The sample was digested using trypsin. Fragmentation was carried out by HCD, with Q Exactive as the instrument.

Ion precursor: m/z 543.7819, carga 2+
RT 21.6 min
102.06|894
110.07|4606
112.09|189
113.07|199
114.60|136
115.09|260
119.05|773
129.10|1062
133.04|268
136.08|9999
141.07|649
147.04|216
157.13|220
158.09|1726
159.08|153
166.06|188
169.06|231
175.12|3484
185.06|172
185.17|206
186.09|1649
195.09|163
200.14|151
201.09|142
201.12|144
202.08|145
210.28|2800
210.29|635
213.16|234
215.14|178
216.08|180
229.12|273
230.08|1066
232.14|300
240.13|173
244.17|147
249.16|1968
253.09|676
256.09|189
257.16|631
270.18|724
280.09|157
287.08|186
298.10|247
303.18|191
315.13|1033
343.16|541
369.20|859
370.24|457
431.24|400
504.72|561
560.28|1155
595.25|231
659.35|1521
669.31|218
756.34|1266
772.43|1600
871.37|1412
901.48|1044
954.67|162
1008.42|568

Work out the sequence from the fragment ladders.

Precursor: m/z 543.7819; charge: 2+; neutral mass: 1085.549 Da.

The y ions, taken from the C-terminus, build up from water plus a proton (19.018):
y1 175.12: +156.10 = R
y2 303.18: +128.06 = Q
y3 431.24: +128.06 = Q
y4 560.28: +129.04 = E
y5 659.35: +99.07 = V
y6 772.43: +113.08 = L/I
y7 901.48: +129.05 = E
From the last y ion up to MH+: 185.08 = a gap (could be A + N, or G + Q, in either order)

b-ion ladder, read starting at the N-terminus, from a single proton (1.007):
b2 186.09: +185.08 = a gap (could be A + N, or G + Q, in either order)
b3 315.13: +129.04 = E

These steps get as far as [185.08 Da]ELVEQQR, leaving the gaps open. Mass does not tell L from I, so L stands for either.

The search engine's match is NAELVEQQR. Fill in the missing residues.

The gap of 185.08 is NA, calculated 185.080.
Its calculated mass is 1085.547 Da, and the precursor gives 1085.549.

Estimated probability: 0.99
Fragment annotation: 102.06: imm E; 112.09: imm R-NH3; 158.09: a2; 169.06: b2-NH3; 175.12: y1; 186.09: b2; 298.10: b3-NH3; 303.18: y2; 315.13: b3; 431.24: y3; 560.28: y4; 659.35: y5; 772.43: y6; 901.48: y7